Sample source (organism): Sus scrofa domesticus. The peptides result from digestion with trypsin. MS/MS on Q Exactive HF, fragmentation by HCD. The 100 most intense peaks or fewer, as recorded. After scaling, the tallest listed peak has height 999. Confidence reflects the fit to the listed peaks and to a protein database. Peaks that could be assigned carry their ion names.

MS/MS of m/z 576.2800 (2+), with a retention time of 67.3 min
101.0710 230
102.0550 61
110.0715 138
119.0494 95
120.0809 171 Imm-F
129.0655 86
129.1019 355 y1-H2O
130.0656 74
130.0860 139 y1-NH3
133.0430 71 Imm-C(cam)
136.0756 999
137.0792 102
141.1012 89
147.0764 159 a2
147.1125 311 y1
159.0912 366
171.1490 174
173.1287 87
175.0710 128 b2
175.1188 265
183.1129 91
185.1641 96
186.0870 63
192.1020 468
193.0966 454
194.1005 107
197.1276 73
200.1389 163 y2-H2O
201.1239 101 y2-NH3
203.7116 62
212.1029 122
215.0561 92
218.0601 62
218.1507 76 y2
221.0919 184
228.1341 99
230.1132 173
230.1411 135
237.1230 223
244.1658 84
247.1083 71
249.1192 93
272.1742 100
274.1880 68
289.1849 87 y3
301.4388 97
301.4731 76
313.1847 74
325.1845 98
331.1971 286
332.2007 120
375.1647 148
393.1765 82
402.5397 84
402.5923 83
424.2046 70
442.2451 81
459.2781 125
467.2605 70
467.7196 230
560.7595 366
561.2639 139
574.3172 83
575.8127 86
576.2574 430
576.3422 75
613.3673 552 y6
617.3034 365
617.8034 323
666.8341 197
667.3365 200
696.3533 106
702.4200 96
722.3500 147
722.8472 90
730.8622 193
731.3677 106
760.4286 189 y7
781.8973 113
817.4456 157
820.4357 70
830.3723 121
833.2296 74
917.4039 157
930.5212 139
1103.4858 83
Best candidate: SSGC[Carbamidomethyl]FPNIAAK
Chance of being right: 0.99
Mods: carbamidomethylation on C4
Molecular formula: C49H78N14O16S
Precursor error: +1.2 ppm
Bond coverage: 6 of 10
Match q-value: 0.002
Protein: Far upstream element binding protein 3 (FUBP3, A0A8D1EQ16)
Taxon: Sus scrofa
Order not fixed by the main ion series: G3-C4, P6-I8